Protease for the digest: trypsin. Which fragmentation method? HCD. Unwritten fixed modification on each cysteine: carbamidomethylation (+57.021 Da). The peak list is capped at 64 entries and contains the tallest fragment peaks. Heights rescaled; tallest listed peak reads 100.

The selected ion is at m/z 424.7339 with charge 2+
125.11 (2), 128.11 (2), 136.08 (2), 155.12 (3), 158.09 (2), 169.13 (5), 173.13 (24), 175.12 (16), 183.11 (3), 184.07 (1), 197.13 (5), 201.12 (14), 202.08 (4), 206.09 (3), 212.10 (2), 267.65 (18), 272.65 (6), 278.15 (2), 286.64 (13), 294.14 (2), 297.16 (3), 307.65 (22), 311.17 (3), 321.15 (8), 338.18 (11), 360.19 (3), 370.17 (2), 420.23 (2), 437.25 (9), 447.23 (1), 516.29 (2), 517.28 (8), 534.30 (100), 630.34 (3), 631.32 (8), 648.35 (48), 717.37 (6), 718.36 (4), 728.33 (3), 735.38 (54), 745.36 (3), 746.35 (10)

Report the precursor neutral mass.
847.453 Da; that is (m/z − 1.00728) times 2.

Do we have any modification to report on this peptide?
The answer is no.

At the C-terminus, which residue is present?
Arginine, symbol R.

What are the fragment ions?
y1 +R: 175.12
y2 +Y: 338.18
y3 +V: 437.25
y4 +P: 534.30
y4^2: 267.65
y5 +N: 648.35
y6 +S: 735.38
b2 +IS: 201.12
y1-NH3: 158.09
y2-NH3: 321.15
y3-NH3: 420.23
y4-H2O: 516.29
y4-NH3: 517.28
y5-NH3: 631.32
y6-H2O: 717.37
b2-H2O: 183.11
b3-H2O: 297.16
a2: 173.13
internal PV-CO: 169.13
internal SN-H2O: 184.07
internal PV: 197.13
internal SN: 202.08
internal NP: 212.10
internal NPV: 311.17
internal PVY: 360.19
Y immonium: 136.08

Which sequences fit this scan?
{"ISNPVYR": "99%"}

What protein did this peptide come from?
Multimerin-1 (MMRN1, Q13201), residues 252 to 258.

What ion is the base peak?
What appears at m/z 534.30 is y4, namely the last 4 residues (PVYR), charge 1+.